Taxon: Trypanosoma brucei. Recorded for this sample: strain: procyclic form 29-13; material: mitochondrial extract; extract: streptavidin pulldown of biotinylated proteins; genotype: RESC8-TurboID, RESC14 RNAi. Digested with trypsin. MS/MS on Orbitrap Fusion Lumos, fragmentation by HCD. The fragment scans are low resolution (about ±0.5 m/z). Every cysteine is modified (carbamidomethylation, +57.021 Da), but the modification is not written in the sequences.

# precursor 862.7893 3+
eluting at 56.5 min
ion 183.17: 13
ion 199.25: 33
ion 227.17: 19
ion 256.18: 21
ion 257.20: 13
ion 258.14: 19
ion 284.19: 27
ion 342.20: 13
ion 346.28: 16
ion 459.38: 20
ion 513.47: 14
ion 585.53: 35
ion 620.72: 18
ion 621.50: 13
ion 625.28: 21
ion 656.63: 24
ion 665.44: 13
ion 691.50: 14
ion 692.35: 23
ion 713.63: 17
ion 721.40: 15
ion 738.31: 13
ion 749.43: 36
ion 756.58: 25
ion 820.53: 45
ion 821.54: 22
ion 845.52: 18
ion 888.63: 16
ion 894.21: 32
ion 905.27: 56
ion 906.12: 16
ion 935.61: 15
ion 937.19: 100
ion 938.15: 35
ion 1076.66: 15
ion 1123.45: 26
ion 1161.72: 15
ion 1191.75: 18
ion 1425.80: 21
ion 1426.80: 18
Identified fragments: 346.28: y3; 459.38: y4; 1076.66: y10; 1191.75: y11; 1425.80: y13; 713.63: y13(2+); 1123.45: y20(2+); 749.43: y20(3+); 227.17: b2; 342.20: b3; 1161.72: b10; 258.14: y2-NH3; 845.52: y7-H2O; 199.25: a2; 1426.80: y13 M+1
Possible peptides:
* LLDPPLHEFVPHDAAAQFELAQK (90%)
PTMs: none
Formula: C120H180N30O34
Monoisotopic mass: 2585.3278 Da
Error: +7.0 ppm
Matched intensity: 32%
Precursor neutral mass: 2585.346 Da
Residues whose order the peaks leave open: P4-V10, P11-H12, A14-E19, A21-K23